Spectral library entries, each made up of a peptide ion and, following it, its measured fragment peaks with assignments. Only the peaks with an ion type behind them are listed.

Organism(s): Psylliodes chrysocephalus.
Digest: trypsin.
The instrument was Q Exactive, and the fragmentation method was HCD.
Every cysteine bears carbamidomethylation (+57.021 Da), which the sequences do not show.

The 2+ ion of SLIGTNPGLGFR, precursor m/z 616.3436
86.097	52	imm L/I
87.056	3	imm N
120.081	42	imm F
171.113	6	int. IG
173.128	100	a2
175.119	9	y1
183.113	13	b2-H2O
201.123	85	b2
216.098	4	int. TN
228.134	5	int. GLG
314.209	5	b3
323.687	8	y6++
379.209	10	y3
386.202	3	int. IGTN
450.737	7	y9-H2O++
451.233	3	y9-NH3++
492.293	3	y4
507.279	11	y10-H2O++
516.283	5	y10++
516.786	5	y10++ M+1
549.316	5	y5
607.832	3	precursor-NH3++
646.367	67	y6
760.411	21	y7
861.458	15	y8
900.461	7	y9-H2O
918.480	83	y9
1013.551	3	y10-H2O
1014.545	3	y10-NH3
1031.563	29	y10
Reliability: confident

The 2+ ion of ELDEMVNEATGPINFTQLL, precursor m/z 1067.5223
215.139	26	a2
225.123	25	b2-H2O
230.114	100	int. TQ
234.123	28	int. NF-CO
242.150	24	int. QL
244.092	22	int. NE
245.076	72	int. DE
245.186	60	y2
262.118	53	int. NF
325.187	40	int. PIN
340.151	44	b3-H2O
343.199	44	int. TQL
345.156	60	int. MVN
355.234	57	y3-H2O
358.160	41	b3
359.171	25	int. FTQ-H2O
360.159	20	int. EMV
373.245	35	y3
376.117	56	int. DEM
377.181	28	int. FTQ
382.208	25	int. GPIN
469.193	85	b4-H2O
474.201	24	int. EMVN
474.288	21	y4
475.186	26	int. DEMV
487.205	65	b4
489.200	21	int. LDEM
491.223	29	int. NFTQ
600.233	66	b5-H2O
618.243	92	b5
699.302	38	b6-H2O
701.365	47	int. PINFTQ
717.308	92	b6
831.355	37	b7
942.388	40	b8-H2O
943.376	28	b8-NH3
945.549	31	y8
960.397	65	b8
1002.562	53	y9
1031.432	39	b9
1103.605	25	y10
1114.475	20	b10-H2O
1115.467	22	b10-NH3
1132.483	33	b10
1171.492	24	b11-H2O
1189.517	22	b11
Reliability: confident